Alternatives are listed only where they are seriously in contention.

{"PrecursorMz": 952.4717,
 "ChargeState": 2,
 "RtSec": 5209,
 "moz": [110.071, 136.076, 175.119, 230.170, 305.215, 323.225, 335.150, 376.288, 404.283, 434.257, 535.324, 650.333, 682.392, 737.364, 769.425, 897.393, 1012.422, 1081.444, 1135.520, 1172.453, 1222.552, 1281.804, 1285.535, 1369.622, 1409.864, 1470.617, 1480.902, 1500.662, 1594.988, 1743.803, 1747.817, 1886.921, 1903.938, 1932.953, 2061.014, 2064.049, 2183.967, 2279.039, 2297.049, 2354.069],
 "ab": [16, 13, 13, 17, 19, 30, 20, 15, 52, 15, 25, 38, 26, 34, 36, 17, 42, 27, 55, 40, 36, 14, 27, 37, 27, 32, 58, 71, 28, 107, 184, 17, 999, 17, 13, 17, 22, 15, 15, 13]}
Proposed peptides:
- [TMTpro]-VMFSPFGQIEEC[Carbamidomethyl]R (99%)
Modifications: a TMTpro tag on the N-terminus and carbamidomethylation on C12
Precursor mass error: -0.2 ppm
Cleavages seen: 6 of 12
Protein: CUGBP Elav-like family member 2 (Celf2, Q792H5)
Residues: 150-162
Taxon: Rattus norvegicus
Precursor neutral mass: 1902.929 Da
Ion assignments: y(1) +R at 175.119, y(2) +C[Carbamidomethyl] at 335.150, y(9) at 1135.520, y(10) +S at 1222.552, y(11) +F at 1369.622, y(12) +M at 1500.662, b(1) +[TMTpro]-V at 404.283, b(2) +M at 535.324, b(3) +F at 682.392, b(4) +S at 769.425, a(1) at 376.288, parent at 1903.938, whole tag at 305.215

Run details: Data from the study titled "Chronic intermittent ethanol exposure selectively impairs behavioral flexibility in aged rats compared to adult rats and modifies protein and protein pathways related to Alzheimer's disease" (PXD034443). The sample originates from Rattus norvegicus. Sample conditions: material: hippocampus; time: young adult (8 weeks old at start); tmt mix: ethanol gavage and water gavage rats; fraction: 11. Digestion was done with trypsin. Instrument: Q Exactive HF.